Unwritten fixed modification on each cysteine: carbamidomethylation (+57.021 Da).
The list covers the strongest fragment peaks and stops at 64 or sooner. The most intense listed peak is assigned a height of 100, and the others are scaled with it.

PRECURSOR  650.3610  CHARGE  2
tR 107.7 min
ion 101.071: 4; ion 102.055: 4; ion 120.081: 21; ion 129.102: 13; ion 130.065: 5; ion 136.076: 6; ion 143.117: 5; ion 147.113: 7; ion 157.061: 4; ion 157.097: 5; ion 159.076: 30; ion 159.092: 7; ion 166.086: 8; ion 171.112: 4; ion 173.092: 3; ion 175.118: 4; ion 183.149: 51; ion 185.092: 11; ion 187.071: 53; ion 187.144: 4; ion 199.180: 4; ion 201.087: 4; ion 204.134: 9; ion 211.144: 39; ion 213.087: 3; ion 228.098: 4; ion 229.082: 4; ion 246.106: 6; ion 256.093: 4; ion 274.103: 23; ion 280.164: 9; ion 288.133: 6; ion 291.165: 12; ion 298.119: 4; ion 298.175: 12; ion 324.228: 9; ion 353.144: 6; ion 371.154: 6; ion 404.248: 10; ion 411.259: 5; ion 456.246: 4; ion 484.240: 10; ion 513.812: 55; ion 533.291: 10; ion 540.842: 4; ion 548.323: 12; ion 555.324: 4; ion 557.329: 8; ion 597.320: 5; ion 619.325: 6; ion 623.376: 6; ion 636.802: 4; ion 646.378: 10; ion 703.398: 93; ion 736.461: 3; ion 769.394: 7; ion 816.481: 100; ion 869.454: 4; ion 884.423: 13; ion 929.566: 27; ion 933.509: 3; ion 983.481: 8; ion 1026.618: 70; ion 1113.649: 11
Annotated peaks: immonium E 102.055, y1-H2O 129.102, int LG-CO 143.117, y1 147.113, int SP-CO 157.097, a2 159.076, int LG 171.112, int PI-CO 183.149, int SP 185.092, b2 187.071, y2 204.134, int PI 211.144, a3 246.106, b3-H2O 256.093, b3 274.103, int SPI-H2O 280.164, y3 291.165, int SPI 298.175, int PIL 324.228, b4-H2O 353.144, b4 371.154, y4 404.248, int SPIL 411.259, a5 456.246, b5 484.240, y10 2+ 513.812, y5 533.291, y11-H2O 2+ 548.323, y11 2+ 557.329, b6 597.320, int PILGLE 623.376, y6 646.378, y7 703.398, y8 816.481, y9 929.566, y10 1026.618, y11 1113.649
Possible peptides:
- DASPILGLELSGK (confidence 99%)
Molecular formula: C57H98N14O20 | Theoretical neutral mass: 1298.7082 Da | Mass error: -0.6 ppm | Stretches of unproven order: D1-A2

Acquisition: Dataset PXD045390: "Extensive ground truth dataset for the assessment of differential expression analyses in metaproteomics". The peptides result from digestion with trypsin. Data were collected with HCD fragmentation on Orbitrap Exploris 480.